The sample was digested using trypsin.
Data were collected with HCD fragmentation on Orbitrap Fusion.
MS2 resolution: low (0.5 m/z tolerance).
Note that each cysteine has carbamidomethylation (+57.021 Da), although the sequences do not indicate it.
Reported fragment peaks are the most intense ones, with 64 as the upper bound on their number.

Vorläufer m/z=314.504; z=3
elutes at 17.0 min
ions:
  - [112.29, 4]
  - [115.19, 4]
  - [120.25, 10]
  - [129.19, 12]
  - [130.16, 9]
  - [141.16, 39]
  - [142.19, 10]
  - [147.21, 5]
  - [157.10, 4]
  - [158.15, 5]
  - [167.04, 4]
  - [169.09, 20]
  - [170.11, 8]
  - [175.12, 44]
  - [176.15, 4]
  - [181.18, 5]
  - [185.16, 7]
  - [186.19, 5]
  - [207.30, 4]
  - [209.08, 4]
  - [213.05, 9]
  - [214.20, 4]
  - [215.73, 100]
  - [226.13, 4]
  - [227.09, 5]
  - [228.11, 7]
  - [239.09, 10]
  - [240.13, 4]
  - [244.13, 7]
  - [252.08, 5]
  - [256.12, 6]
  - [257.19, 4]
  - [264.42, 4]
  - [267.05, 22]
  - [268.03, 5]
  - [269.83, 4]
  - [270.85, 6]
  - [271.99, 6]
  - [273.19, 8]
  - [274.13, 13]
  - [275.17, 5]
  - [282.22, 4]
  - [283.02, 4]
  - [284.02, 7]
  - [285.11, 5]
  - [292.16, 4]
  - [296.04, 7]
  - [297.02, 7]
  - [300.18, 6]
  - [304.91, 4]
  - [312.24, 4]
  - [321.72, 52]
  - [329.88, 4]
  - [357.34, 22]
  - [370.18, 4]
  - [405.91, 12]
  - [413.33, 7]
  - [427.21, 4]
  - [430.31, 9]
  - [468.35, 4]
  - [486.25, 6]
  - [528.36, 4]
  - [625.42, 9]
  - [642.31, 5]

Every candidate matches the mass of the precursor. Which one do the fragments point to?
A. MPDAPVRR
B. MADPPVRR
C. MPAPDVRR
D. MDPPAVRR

Pick C, MPAPDVRR. For the b and y ions, the match counts are 7 for A, 7 for B, 9 for C and 5 for D.

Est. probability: 99%
Peaks accounted for:
215.73 y3++
321.72 y5++
175.12 y1
357.34 y6++
405.91 y7++
625.42 y5-NH3
430.31 y3
300.18 b3
642.31 y5